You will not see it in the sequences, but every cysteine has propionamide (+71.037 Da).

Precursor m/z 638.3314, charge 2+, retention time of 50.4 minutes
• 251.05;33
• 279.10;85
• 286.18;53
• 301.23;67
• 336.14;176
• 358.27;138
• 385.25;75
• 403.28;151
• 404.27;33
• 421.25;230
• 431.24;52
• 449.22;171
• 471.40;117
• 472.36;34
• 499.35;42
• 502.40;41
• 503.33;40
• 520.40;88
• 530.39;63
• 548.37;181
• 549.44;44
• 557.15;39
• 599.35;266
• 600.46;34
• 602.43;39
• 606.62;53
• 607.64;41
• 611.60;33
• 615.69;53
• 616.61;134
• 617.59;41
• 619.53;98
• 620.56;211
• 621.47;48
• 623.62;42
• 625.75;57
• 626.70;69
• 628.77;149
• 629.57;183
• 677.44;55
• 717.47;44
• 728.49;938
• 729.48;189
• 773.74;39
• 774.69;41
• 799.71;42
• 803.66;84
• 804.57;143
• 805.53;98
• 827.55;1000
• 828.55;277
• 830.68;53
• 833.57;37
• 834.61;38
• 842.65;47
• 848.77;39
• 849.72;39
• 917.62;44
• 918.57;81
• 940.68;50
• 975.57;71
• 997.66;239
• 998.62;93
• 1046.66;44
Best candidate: YDGLVEQLGGPK
Match confidence: 99%
Mods: none
Theoretical neutral mass: 1274.6507 Da
Precursor error: -1.9 ppm
Matched intensity: 68%
Taxon: Clostridioides difficile
Observed mass: 1274.648 Da
Order taken from the database: Y1-D2, G10-K12
Fragment annotation:
301.23 → y3
358.27 → y4
471.40 → y5
599.35 → y6
728.49 → y7
827.55 → y8
940.68 → y9
997.66 → y10
499.35 → y10²⁺
279.10 → b2
336.14 → b3
449.22 → b4
548.37 → b5
677.44 → b6
918.57 → b8
975.57 → b9
431.24 → b4-H2O
530.39 → b5-H2O
421.25 → a4
520.40 → a5
629.57 → prec-H2O²⁺
472.36 → y5 M+1
549.44 → b5 M+1
600.46 → y6 M+1
729.48 → y7 M+1
828.55 → y8 M+1
998.62 → y10 M+1

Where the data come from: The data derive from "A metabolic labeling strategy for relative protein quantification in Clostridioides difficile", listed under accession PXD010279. Species: Clostridioides difficile 630. Sample conditions: strain: 630Δerm; material: cells; extract: cytosolic protein fraction; medium: brain heart infusion (BHI) complex medium; time: late exponential phase; internal standard: 15N-labelled cells grown on 15N-CDCM. Enzymatic digestion was performed using trypsin. The measurements used LTQ Orbitrap Velos as the mass spectrometer and CID for fragmentation. Fragments were measured at unit resolution, so match them within 0.5 m/z.